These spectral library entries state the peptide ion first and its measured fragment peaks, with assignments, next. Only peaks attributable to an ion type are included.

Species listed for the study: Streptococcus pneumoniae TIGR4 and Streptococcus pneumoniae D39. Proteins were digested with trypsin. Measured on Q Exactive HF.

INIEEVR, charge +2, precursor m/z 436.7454
72.081 714 Imm-V
86.097 999 Imm-L/I
112.087 24 Imm-R-17
158.093 69 y1-17
175.119 114 y1
228.133 26 b2
274.189 23 y2
Match confidence: 0.85

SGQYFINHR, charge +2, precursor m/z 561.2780
84.045 275 Imm-Q-17
86.097 85 Imm-L/I
101.071 999 Imm-Q
110.071 87 Imm-H
117.065 182 a2
120.080 198 Imm-F
136.076 157 Imm-Y
145.061 476 b2
175.119 513 y1
186.087 206 internal GQ
245.125 92 a3
273.119 492 b3
283.146 136 internal YF-28
295.151 129 y2-17
311.137 65 internal YF
312.177 226 y2
343.690 81 y5^2
349.150 81 internal GQY
409.193 198 y3-17
426.221 465 y3
436.184 122 b4
480.737 129 y7-17^2
539.299 753 y4
669.344 82 y5-17
686.373 873 y5
849.444 378 y6
Match confidence: 0.99

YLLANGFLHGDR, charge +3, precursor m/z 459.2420
120.081 648 Imm-F
136.077 999 Imm-Y
175.119 140 y1
249.160 374 a2
347.166 137 y3
484.226 233 y4
493.745 74 y9^2
597.312 237 y5
915.446 159 y8
Match confidence: 0.99

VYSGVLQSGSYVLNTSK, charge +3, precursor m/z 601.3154
129.103 327 y1-18
136.076 999 Imm-Y
147.113 255 y1
234.143 144 y2
235.144 533 a2
244.129 209 internal SGV
263.137 178 b2
335.186 165 y3
431.225 167 y4-18
449.231 270 y4
562.315 477 y5
661.383 299 y6
968.507 184 y9
Match confidence: 0.99